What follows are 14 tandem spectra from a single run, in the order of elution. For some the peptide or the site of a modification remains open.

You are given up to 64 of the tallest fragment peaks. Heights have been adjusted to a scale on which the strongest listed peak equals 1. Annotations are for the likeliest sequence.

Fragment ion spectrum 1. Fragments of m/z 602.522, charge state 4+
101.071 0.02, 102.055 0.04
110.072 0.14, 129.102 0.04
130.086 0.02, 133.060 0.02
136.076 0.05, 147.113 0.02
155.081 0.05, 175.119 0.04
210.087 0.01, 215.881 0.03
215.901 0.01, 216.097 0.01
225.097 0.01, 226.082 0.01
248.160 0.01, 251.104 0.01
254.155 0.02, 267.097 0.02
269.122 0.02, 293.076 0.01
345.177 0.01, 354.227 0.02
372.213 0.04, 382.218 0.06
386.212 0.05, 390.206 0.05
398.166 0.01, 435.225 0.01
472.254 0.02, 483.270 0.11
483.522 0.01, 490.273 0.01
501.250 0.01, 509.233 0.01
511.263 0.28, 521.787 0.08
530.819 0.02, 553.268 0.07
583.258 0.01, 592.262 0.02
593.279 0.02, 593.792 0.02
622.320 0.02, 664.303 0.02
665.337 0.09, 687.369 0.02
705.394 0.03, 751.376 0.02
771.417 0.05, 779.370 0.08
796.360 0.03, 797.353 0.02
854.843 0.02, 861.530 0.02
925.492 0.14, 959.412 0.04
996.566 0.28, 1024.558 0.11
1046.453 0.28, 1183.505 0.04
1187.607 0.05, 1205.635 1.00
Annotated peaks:
mz,ion
175.12,y1 +R
390.21,y3 +SQ
553.27,y4 +Y
796.36,y6 +N(+0.98)Q
959.41,y7 +Y
1046.45,y8 +S
1183.51,y9 +H
592.26,y9++
382.22,b4
511.26,b5 +E
665.34,b7 +PG
779.37,b8 +N
664.30,y5-NH3
583.26,y9-H2O++
797.35,b16-H2O++
354.23,a4
269.12,int. PGN
398.17,int. EPGN
509.23,int. PGAEPG
101.07,Imm-Q
102.06,Imm-E
110.07,Imm-H
136.08,Imm-Y
First choice: RPGAEPGNEGSTAHSYN(+0.98)QYSQR
Reliability: 70%
Close rivals: RPGAEPGNEGSTAHSYNQ(+0.98)YSQR (prob. 25%)
Same sequence; the site is what is uncertain.

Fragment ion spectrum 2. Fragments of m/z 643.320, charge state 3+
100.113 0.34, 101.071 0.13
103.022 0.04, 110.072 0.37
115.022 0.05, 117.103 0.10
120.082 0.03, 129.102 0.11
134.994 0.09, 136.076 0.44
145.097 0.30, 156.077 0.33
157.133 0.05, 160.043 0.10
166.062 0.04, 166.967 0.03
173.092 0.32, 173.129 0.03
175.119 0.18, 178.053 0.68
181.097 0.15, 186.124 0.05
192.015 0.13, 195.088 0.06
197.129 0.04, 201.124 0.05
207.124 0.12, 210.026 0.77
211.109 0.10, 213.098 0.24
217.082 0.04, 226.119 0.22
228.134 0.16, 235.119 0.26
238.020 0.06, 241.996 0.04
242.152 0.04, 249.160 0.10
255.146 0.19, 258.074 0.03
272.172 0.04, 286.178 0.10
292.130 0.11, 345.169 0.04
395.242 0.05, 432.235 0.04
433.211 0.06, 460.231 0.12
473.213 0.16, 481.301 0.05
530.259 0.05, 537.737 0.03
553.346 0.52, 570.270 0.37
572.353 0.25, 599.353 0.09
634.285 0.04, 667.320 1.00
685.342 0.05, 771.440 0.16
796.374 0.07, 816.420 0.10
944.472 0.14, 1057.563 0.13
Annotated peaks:
mz,ion
156.08,y1 +H
213.10,y2 +G
473.21,y4 +PY
570.27,y5 +P
667.32,y6 +P
173.09,b2 +TA
286.18,b3 +I
195.09,y2-H2O
145.10,a2
460.23,int. PQPH
685.34,int. PQPHPQ
101.07,Imm-Q
110.07,Imm-H
136.08,Imm-Y
First choice: TAIYQPQPHPQPPPYGH
Reliability: 85%
Close rivals: n/a

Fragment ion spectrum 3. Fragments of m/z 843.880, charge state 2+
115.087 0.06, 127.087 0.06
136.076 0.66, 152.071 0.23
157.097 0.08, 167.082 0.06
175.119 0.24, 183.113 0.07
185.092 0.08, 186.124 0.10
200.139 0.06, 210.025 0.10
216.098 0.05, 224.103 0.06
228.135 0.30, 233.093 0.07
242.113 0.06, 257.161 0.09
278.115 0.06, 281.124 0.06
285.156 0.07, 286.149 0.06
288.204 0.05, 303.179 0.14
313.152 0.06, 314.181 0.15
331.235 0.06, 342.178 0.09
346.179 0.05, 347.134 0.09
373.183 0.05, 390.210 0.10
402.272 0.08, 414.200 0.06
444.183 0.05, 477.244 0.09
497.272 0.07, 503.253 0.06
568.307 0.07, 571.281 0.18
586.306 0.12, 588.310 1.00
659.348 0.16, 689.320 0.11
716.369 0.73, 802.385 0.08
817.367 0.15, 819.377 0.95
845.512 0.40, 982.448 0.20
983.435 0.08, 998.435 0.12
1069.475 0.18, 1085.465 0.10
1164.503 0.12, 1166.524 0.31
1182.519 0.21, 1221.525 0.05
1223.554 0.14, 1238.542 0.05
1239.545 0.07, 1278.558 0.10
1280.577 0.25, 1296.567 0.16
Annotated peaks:
mz,ion
175.12,y1 +R
303.18,y2 +Q
390.21,y3 +S
588.31,y5 +PT
659.35,y6 +A
716.37,y7 +G
819.38,y8 +C
982.45,y9 +Y
1069.48,y10 +S
1182.52,y11 +P[+15.9949]
1239.55,y12 +G
1296.57,y13 +G
228.14,b3 +GGL
286.15,y2-NH3
571.28,y5-NH3
1164.50,y11-H2O
1221.53,y12-H2O
1278.56,y13-H2O
200.14,a3
216.10,int. SQ
278.12,int. YGG
414.20,int. PTSQ
136.08,Imm-Y
First choice: GGLYGGP[+15.9949]SYCGAPTSQR
Reliability: 35%
Close rivals: n/a

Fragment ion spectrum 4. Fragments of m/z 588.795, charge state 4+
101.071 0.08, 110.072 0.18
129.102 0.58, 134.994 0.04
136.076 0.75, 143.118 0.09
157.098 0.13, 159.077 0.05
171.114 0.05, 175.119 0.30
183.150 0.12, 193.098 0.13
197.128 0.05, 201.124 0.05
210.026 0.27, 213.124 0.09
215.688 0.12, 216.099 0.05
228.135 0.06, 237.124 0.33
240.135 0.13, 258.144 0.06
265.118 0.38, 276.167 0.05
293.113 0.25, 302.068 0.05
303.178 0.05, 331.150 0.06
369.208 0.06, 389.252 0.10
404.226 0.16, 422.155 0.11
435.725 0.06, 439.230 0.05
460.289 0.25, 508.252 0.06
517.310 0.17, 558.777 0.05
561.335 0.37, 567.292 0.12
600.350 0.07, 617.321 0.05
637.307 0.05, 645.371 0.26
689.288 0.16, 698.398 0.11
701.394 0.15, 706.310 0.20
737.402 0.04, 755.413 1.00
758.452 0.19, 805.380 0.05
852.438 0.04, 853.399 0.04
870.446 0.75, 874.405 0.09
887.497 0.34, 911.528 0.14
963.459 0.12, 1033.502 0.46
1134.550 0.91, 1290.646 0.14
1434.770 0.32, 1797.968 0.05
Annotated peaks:
mz,ion
175.12,y1 +R
276.17,y2 +T
389.25,y3 +L
460.29,y4 +A
561.34,y5 +T
698.40,y6 +H
755.41,y7 +G
870.45,y8 +D
435.73,y8++
1033.50,y9 +Y
1134.55,y10 +T
617.32,y11++ +V
1290.65,y12 +G
706.31,b6
805.38,b7 +V
963.46,b9 +SA
737.40,y7-H2O
369.21,y7-H2O++
852.44,y8-H2O
853.40,y8-NH3
508.25,y9-H2O++
558.78,y10-H2O++
637.31,y12-NH3++
689.29,b6-NH3
874.41,b8-H2O
129.10,int. VG-CO
143.12,int. AV-CO
157.10,int. VG
159.08,int. SA
171.11,int. AV
201.12,int. VT
228.14,int. AVG
237.12,int. TY-CO
240.14,int. VSA-H2O
258.14,int. VSA
265.12,int. TY
101.07,Imm-Q
110.07,Imm-H
136.08,Imm-Y
First choice: KYS(+27.99)QGNVSAVGVTYDGHTALTR
Reliability: 55%
Close rivals: (+27.99)-KYSQGNVSAVGVTYDGHTALTR (prob. 30%)
Same sequence; the site is what is uncertain.

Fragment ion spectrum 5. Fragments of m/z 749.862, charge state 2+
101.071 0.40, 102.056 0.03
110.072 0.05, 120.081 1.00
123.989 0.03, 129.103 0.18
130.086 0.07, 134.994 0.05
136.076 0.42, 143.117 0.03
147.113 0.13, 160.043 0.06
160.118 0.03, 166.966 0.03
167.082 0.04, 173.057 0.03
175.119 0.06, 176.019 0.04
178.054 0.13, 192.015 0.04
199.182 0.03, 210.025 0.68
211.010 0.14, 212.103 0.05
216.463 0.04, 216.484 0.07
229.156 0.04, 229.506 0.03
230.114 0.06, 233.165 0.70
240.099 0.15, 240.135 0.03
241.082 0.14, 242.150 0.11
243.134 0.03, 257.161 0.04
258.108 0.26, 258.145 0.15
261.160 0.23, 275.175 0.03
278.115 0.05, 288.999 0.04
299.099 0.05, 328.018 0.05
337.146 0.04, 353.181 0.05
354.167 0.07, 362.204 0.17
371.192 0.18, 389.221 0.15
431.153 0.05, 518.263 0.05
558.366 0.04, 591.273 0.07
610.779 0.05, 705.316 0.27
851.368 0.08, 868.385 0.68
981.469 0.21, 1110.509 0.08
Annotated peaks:
mz,ion
147.11,y1 +K
275.18,y2 +Q
362.20,y3 +S
591.27,y5 +S(+27.99)N
705.32,y6 +N
868.39,y7 +Y
981.47,y8 +I
1110.51,y9 +E
261.16,b2 +FL
389.22,b3 +Q
518.26,b4 +E
129.10,y1-H2O
130.09,y1-NH3
257.16,y2-H2O
258.15,y2-NH3
851.37,y7-NH3
610.78,y10-H2O++
233.17,a2
230.11,int. QE-CO
240.10,int. QE-H2O
242.15,int. LQ
243.13,int. EI
258.11,int. QE
278.12,int. YN
353.18,int. LQE-H2O
371.19,int. LQE
431.15,int. NS(+27.99)NS
101.07,Imm-Q
102.06,Imm-E
120.08,Imm-F
136.08,Imm-Y
First choice: FLQEIYNS(+27.99)NSQK
Reliability: 85%
Close rivals: n/a

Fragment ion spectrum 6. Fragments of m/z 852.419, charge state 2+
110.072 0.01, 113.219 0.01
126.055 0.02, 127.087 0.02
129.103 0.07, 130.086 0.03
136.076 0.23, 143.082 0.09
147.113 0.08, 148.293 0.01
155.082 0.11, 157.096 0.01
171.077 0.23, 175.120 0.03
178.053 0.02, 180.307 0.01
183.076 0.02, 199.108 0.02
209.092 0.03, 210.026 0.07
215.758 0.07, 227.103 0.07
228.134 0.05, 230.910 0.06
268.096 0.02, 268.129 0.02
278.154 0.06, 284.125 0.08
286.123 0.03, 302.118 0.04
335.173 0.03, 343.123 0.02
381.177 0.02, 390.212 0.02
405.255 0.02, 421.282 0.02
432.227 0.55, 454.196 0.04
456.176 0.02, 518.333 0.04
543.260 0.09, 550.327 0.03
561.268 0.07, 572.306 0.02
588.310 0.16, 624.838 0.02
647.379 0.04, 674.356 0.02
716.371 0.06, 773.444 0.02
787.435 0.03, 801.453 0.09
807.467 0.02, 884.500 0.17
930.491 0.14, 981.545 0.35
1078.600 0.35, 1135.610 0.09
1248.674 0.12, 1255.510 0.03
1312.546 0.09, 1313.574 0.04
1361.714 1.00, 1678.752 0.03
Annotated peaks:
mz,ion
147.11,y1 +K
278.15,y2 +M
335.17,y3 +G
432.23,y4 +P
561.27,y5 +E
674.36,y6 +I
787.44,y7 +L
884.50,y8 +P
981.55,y9 +P
1078.60,y10 +P
1135.61,y11 +G
1248.67,y12 +P(+15.99)
624.84,y12++
1361.71,y13 +P(+15.99)
343.12,b4
456.18,b5 +P(+15.99)
129.10,y1-H2O
130.09,y1-NH3
543.26,y5-H2O
268.10,b3-H2O
127.09,int. GP-CO
143.08,int. P(+15.99)G-CO
155.08,int. GP
171.08,int. P(+15.99)G
199.11,int. P(+15.99)P(+15.99)-CO
227.10,int. P(+15.99)P(+15.99)
268.13,int. P(+15.99)GP
284.13,int. P(+15.99)GP(+15.99)
286.12,int. PGM
381.18,int. P(+15.99)P(+15.99)GP
421.28,int. PPLI
454.20,int. P(+15.99)GP(+15.99)P(+15.99)G
518.33,int. PPPLI
550.33,int. PPLIE
647.38,int. PPPLIE
First choice: GDP(+15.99)GP(+15.99)P(+15.99)GPPPLIEPGMK
Reliability: 70%
Close rivals: n/a

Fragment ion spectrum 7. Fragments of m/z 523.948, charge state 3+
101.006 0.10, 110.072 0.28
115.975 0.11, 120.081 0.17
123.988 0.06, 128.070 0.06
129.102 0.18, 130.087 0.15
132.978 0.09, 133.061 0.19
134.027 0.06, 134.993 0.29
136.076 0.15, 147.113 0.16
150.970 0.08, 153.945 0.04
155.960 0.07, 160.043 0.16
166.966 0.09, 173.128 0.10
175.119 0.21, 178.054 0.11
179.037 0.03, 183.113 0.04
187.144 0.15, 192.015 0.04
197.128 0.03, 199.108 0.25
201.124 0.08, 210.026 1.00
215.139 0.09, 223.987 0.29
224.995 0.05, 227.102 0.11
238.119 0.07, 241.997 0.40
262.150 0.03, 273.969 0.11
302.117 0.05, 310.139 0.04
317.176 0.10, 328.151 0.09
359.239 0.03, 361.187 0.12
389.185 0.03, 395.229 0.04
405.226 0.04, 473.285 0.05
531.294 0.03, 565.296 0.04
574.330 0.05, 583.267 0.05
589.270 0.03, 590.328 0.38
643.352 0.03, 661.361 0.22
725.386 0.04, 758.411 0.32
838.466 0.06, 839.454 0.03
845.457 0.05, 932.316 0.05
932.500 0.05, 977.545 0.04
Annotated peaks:
mz,ion
147.11,y1 +K
725.39,y6
838.47,y7 +L
565.30,y10++ +PGH
227.10,b2 +(+26.02)-EA
328.15,b3 +T
845.46,b8
129.10,y1-H2O
130.09,y1-NH3
310.14,b3-H2O
128.07,a1
199.11,a2
110.07,Imm-H
136.08,Imm-Y
First choice: (+26.02)-EATIPGHLNSYTIK
Reliability: 40%
Close rivals: n/a

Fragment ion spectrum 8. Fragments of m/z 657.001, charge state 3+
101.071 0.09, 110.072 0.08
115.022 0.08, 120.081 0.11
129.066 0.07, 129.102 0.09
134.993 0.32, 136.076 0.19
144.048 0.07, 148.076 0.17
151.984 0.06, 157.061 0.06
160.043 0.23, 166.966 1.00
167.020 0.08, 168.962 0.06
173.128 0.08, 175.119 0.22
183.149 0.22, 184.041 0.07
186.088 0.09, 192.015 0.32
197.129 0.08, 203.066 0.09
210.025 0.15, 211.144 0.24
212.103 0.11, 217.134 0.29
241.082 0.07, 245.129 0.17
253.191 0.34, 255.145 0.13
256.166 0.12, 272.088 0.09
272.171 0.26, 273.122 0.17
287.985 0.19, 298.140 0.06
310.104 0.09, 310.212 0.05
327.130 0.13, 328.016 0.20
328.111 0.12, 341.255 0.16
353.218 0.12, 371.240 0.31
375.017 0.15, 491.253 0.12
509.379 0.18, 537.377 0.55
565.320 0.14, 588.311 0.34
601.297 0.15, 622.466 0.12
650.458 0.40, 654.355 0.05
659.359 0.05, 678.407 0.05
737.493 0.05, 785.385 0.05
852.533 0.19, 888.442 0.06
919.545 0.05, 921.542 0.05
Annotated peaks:
mz,ion
175.12,y1 +R
272.17,y2 +P
371.24,y3 +V
601.30,y5 +S(+27.99)D
888.44,y8 +STV
255.15,y2-NH3
241.08,b2-H2O
328.11,b3-H2O
101.07,Imm-Q
First choice: EESLPLVGQQSTVS(+27.99)DVPR
Reliability: 35%
Close rivals: n/a

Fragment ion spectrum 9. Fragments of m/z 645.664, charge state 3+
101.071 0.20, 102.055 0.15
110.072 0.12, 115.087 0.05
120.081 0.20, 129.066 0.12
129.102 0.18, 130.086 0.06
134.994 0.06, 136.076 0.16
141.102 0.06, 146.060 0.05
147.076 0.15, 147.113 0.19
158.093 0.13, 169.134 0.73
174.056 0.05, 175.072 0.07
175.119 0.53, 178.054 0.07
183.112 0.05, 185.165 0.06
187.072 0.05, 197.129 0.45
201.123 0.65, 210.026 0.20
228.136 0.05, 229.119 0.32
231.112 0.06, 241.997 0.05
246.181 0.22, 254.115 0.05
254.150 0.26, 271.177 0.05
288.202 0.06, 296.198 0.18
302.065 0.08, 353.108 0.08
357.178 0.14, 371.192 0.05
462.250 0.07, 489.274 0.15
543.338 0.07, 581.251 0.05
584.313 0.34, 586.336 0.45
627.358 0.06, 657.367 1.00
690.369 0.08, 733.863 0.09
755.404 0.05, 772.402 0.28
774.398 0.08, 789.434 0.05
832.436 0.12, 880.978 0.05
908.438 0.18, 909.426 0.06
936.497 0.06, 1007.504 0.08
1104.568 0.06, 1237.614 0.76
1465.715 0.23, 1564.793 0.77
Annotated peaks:
mz,ion
175.12,y1 +R
288.20,y2 +L
489.27,y4 +SN
586.34,y5 +P
657.37,y6 +A
1237.61,y12
1465.72,y14 +ID
1564.79,y15 +V
832.44,y16++ +V
175.07,b2 +SS
371.19,b4 +PV
158.09,y1-NH3
271.18,y2-NH3
774.40,y15-NH3++
254.12,b3-H2O
147.08,a2
169.13,int. PV-CO
187.07,int. DA
197.13,int. PV
201.12,int. ID-CO
228.14,int. NL
229.12,int. ID
296.20,int. PVV
First choice: SSPVVIDASTAIDAPSNLR and a sodium ion in place of a proton (+21.982 Da), position not fixed by the fragments
Reliability: 90%
Close rivals: n/a

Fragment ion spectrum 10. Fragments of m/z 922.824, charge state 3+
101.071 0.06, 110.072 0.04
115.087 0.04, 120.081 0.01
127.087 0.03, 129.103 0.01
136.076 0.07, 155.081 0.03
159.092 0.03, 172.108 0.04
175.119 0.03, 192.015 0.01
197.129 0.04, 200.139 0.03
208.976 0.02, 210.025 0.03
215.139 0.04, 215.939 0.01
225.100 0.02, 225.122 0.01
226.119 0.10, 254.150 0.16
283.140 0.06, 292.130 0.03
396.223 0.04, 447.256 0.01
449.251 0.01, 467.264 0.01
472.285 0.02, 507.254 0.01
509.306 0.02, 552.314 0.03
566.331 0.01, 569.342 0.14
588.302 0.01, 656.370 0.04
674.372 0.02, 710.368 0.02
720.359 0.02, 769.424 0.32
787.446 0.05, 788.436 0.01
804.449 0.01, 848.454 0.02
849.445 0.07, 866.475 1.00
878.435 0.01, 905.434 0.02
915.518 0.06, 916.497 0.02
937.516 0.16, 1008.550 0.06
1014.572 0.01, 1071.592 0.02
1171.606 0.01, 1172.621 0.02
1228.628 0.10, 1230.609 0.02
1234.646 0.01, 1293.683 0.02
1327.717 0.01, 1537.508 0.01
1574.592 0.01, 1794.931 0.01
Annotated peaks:
mz,ion
175.12,y1 +R
472.29,y4 +PLS
569.34,y5 +P
656.37,y6 +S
769.42,y7 +P(+15.99)
866.48,y8 +P
937.52,y9 +A
1008.55,y10 +A
1171.61,y11 +Y
1228.63,y12 +G
1327.72,y13 +V
552.31,y5-NH3
848.45,y8-H2O
849.45,y8-NH3
225.12,b2-H2O
507.25,b5-H2O
1293.68,b12-H2O
215.14,a2
127.09,int. GP-CO
155.08,int. GP
226.12,int. PQ
283.14,int. GPQ
292.13,int. GYA
396.22,int. LGPQ
449.25,int. PLTH
467.26,int. PLQQ
566.33,int. PLQQV
101.07,Imm-Q
110.07,Imm-H
136.08,Imm-Y
First choice: ELGPQPLTHPLQQVGYAAPP(+15.99)SPPLSR
Reliability: 40%
Close rivals: n/a

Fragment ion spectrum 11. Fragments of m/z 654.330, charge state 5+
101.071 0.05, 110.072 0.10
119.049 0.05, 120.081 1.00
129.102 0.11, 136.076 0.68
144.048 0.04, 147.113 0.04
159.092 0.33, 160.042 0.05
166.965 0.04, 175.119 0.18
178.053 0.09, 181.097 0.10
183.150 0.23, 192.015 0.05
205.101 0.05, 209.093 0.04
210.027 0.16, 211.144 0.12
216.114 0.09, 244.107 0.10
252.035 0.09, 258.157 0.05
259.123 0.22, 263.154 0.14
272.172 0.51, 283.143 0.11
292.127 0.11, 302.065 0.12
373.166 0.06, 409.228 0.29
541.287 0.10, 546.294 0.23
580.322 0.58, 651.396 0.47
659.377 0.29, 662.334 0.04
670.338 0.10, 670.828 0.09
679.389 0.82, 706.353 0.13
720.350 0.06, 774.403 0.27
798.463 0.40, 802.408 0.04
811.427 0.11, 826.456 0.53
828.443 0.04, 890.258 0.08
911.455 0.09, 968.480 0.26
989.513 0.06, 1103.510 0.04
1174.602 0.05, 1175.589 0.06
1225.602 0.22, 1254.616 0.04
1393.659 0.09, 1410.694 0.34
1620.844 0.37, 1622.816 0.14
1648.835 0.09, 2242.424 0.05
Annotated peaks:
mz,ion
175.12,y1 +R
272.17,y2 +P
409.23,y3 +H
546.29,y4 +H
659.38,y5 +I
774.40,y6 +D
911.46,y7 +H
968.48,y8 +G
541.29,y9++ +L
1225.60,y11 +GS
670.34,y12++ +N
1410.69,y13 +A
1620.84,y15 +PI
1393.66,y13-NH3
802.41,y15-NH3++
183.15,int. PI-CO
211.14,int. PI
216.11,int. GW-CO
244.11,int. GW
292.13,int. YQ
101.07,Imm-Q
110.07,Imm-H
120.08,Imm-F
136.08,Imm-Y
159.09,Imm-W
First choice: (+28.03)-RTPPAGVFYQGWSATPIANGSLGHDIHHPR
Reliability: 40%
Close rivals: n/a

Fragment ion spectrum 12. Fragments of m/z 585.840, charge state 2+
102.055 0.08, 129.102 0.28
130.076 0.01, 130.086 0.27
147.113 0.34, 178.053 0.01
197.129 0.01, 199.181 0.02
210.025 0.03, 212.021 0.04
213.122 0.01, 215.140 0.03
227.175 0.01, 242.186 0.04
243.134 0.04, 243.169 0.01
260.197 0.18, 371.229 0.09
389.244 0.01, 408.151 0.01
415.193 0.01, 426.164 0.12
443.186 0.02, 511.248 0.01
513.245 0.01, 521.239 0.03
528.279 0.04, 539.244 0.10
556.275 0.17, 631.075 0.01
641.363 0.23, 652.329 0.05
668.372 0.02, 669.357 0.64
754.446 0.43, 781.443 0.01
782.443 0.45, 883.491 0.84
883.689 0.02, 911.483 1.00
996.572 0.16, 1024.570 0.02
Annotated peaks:
mz,ion
147.11,y1 +K
260.20,y2 +L
389.24,y3 +E
556.28,b5
669.36,b6 +L
782.44,b7 +L
911.48,b8 +E
1024.57,b9 +L
129.10,y1-H2O
130.09,y1-NH3
242.19,y2-H2O
243.17,y2-NH3
371.23,y3-H2O
539.24,b5-NH3
652.33,b6-NH3
528.28,a5
641.36,a6
754.45,a7
883.49,a8
996.57,a9
199.18,int. LL-CO
215.14,int. LE-CO
227.18,int. LL
243.13,int. LE
102.06,Imm-E
First choice: (+42.01)-GEAQKLLELK
Reliability: 90%
Close rivals: n/a

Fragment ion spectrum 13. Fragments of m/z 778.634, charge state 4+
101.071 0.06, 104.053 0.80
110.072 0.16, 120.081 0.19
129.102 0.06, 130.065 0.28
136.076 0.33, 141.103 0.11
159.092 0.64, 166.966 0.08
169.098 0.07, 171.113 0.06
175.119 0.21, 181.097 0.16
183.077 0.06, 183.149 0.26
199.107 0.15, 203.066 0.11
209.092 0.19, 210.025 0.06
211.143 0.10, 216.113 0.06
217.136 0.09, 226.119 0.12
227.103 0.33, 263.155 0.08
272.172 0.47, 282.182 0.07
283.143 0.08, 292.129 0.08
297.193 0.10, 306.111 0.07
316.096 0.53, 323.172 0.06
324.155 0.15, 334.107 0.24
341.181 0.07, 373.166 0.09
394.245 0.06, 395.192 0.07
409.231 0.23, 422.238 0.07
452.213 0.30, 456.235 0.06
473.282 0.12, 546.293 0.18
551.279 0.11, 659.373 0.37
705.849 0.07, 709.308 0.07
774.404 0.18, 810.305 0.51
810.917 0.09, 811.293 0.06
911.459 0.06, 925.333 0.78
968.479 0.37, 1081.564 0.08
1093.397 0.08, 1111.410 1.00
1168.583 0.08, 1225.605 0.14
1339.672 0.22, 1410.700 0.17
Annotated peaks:
mz,ion
175.12,y1 +R
272.17,y2 +P
409.23,y3 +H
546.29,y4 +H
659.37,y5 +I
774.40,y6 +D
911.46,y7 +H
456.24,y7++
968.48,y8 +G
1081.56,y9 +L
1339.67,y12 +NGS
1410.70,y13 +A
705.85,y13++
810.92,y15++ +PI
227.10,b2 +(+27.99)-TP
324.16,b3 +P
395.19,b4 +A
452.21,b5 +G
551.28,b6 +V
209.09,b2-H2O
199.11,a2
141.10,int. PA-CO
169.10,int. PA
171.11,int. LG
183.15,int. PI-CO
211.14,int. PI
226.12,int. PAG
282.18,int. PIA
292.13,int. YQ
323.17,int. PPAG
422.24,int. PPAGV
101.07,Imm-Q
110.07,Imm-H
120.08,Imm-F
136.08,Imm-Y
159.09,Imm-W
First choice: (+27.99)-TPPAGVFYQGWSATPIANGSLGHDIHHPR
Reliability: 85%
Close rivals: n/a

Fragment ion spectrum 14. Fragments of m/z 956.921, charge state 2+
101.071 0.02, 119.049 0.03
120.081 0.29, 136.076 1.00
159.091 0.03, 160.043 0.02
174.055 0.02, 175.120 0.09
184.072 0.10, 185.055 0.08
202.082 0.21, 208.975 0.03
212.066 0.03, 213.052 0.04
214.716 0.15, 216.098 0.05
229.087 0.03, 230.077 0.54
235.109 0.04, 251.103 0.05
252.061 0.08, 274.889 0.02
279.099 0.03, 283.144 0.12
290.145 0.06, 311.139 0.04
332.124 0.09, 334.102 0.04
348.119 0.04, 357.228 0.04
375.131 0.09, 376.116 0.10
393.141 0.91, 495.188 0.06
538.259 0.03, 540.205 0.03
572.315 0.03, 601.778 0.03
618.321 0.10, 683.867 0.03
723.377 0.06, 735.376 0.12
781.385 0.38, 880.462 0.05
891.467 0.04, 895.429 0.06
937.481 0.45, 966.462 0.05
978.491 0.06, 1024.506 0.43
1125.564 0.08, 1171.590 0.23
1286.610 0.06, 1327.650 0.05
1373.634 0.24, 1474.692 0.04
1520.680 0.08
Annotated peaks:
mz,ion
175.12,y1 +R
290.15,y2 +S(+27.99)
618.32,y5 +SQI
781.39,y6 +Y
880.46,y7 +V
937.48,y8 +G
1024.51,y9 +S
1171.59,y10 +F
1286.61,y11 +D
1373.63,y12 +S
1520.68,y13 +F
230.08,b2 +ND
393.14,b3 +Y
540.21,b4 +F
212.07,b2-H2O
213.05,b2-NH3
375.13,b3-H2O
376.12,b3-NH3
202.08,a2
216.10,int. SQ
235.11,int. FS
251.10,int. YS
279.10,int. DY
283.14,int. YF-CO
311.14,int. YF
101.07,Imm-Q
120.08,Imm-F
136.08,Imm-Y
First choice: NDYFSDFSGVYSQIS(+27.99)R
Reliability: 85%
Close rivals: n/a

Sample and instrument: Proteins were digested with trypsin. MS/MS acquired on Q Exactive HF.